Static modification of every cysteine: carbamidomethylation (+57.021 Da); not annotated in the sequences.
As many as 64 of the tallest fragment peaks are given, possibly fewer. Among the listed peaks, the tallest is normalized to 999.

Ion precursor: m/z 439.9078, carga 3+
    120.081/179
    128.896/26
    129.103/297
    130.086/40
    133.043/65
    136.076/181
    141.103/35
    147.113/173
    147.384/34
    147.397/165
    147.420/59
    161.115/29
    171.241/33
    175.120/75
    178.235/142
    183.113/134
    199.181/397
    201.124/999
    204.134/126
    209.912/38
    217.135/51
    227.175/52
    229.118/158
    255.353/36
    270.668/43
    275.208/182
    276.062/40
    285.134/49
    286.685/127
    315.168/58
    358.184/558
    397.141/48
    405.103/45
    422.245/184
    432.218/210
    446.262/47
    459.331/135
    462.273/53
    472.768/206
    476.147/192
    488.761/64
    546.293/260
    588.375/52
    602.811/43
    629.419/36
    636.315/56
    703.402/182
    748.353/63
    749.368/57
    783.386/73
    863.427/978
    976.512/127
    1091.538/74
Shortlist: {"IIDICDEAIKK": "99%"}
Formula: C57H100N14O19S; Mass error: +0.4 ppm; Share of listed intensity explained: 42%; Bonds covered: 9 of 10; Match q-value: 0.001; Measured neutral mass: 1316.702 Da; Specificity: one end was not made by the enzyme; Order taken from the database: A8-I9
Matched peaks: [(147.113, "y1"), (275.208, "y2"), (459.331, "y4"), (588.375, "y5"), (703.402, "y6"), (863.427, "y7"), (432.218, "y7++"), (976.512, "y8"), (488.761, "y8++"), (1091.538, "y9"), (602.811, "y10++"), (227.175, "b2"), (129.103, "y1-H2O"), (130.086, "y1-NH3"), (199.181, "a2"), (476.147, "internal CDEA"), (133.043, "immonium C(cam)")]

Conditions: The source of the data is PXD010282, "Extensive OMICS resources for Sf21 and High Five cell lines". Species listed for the study: Spodoptera frugiperda and Trichoplusia ni. Sample conditions: strain: High Five; material: cells; extract: tryptic peptides, high pH reversed-phase prefractionated; method: MaxQuant Andromeda peak list, HCD FTMS. The enzyme used for digestion was trypsin. Charge deconvolution was applied to those fragments whose charge was readable.